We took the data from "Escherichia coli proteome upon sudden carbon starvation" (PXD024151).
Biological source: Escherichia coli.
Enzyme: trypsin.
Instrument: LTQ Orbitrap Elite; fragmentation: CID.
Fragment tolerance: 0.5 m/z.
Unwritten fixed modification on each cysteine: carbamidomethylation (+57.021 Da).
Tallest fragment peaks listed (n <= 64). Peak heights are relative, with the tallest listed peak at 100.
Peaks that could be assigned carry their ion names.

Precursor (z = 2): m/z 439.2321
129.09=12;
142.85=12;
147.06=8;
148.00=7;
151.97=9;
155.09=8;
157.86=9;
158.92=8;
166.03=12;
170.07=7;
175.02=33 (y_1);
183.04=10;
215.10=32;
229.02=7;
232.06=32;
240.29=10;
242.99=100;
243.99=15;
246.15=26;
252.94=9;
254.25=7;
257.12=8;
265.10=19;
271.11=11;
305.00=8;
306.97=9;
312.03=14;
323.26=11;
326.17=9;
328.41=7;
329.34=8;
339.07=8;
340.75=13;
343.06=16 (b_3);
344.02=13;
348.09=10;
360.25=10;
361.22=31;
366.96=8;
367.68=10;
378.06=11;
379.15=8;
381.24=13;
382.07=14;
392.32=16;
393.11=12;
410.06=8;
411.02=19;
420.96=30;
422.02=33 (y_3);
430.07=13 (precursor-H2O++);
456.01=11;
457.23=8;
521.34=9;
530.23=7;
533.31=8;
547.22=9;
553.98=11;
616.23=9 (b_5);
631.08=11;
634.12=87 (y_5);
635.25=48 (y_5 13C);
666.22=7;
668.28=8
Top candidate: KDVLCSR
Est. probability: 0.90
Molecular formula: C35H64N12O12S
Theoretical neutral mass: 876.4487 Da
Share of listed intensity explained: 24%
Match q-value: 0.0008
Protein match: Uncharacterized protein YuaC (yuaC, Q9JMT7)
Taxon: Escherichia coli